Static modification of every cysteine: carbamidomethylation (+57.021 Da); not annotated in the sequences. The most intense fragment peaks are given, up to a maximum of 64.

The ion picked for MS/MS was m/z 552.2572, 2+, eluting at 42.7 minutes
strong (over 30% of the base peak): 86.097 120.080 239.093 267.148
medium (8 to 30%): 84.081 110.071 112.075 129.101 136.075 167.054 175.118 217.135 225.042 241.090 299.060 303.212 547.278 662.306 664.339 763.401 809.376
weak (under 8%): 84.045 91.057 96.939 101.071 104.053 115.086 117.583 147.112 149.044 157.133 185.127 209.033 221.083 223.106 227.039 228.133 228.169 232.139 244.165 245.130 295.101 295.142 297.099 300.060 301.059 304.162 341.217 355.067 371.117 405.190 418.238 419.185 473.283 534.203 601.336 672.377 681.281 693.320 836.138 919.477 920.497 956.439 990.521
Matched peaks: 147.112 y1 +K | 303.212 y2 +R | 418.238 y3 +D | 547.278 y4 +E | 662.306 y5 +D | 809.376 y6 +F | 405.190 y6^2+ | 956.439 y7 +F | 295.142 b2 +FF | 129.101 y1-H2O | 267.148 a2 | 84.045 immonium E-H2O | 84.081 immonium K-NH3 | 120.080 immonium F
Top hit: FFFDEDRK (0.99)
Modifications: none
Formula: C52H70N12O15
Theoretical neutral mass: 1102.5084 Da
Error: -7.7 ppm
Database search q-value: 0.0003
Taxon: Nitrospira moscoviensis

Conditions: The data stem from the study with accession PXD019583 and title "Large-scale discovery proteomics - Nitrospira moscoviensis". Sample species: Nitrospira moscoviensis. Sample conditions: run type: fraction series; strain: M-1; genome: NZ_CP011801.1; material: cells; medium: NOB mineral salts medium with nitrite; setting: membrane bioreactor, steady state; extract: soluble protein fraction, high pH reversed-phase fractionated; fraction: high pH fraction 5. Cleavage enzyme: trypsin. MS/MS acquired on Q Exactive.